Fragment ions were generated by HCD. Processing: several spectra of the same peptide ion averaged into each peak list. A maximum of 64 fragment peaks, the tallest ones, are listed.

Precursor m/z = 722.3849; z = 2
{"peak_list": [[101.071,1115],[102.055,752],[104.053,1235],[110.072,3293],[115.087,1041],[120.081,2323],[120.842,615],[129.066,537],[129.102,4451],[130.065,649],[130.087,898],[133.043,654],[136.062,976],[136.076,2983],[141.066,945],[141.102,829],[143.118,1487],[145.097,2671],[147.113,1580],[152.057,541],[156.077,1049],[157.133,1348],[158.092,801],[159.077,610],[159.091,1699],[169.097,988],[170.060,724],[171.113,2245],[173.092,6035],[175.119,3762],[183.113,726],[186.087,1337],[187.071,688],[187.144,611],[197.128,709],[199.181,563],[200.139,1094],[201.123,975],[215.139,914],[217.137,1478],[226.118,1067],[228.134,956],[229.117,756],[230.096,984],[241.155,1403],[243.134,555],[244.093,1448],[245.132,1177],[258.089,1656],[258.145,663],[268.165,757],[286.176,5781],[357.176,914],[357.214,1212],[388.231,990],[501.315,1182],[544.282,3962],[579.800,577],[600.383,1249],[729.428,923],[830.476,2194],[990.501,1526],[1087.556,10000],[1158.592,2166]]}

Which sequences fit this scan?
TAIAPC[Carbamidomethyl]TEVLAAAR
Certainty: 99%
Alternatives: none

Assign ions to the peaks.
1087.556 y10+
173.092 b2+
286.176 b3+
544.282 y10++
175.119 y1+
145.097 a2+
830.476 y8+
1158.592 y11+
258.089 int. PC[Carbamidomethyl]
990.501 y9+
600.383 y6+
357.214 b4+
501.315 y5+
388.231 y4+
169.097 int. AP
230.096 int. PC[Carbamidomethyl]-CO
201.123 int. EV-CO
729.428 y7+
141.102 int. AP-CO
158.092 y1-NH3+
268.165 b3-H2O+
229.117 int. EV
102.055 immonium E
133.043 immonium C(cam)
579.800 y11++

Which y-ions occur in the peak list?
y1, y4, y5, y6, y7, y8, y9, y10 and y11.

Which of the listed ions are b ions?
b2, b3 and b4.

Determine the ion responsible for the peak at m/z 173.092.
m/z 173.092 = b2+; the first 2 residues (TA), charge 1+.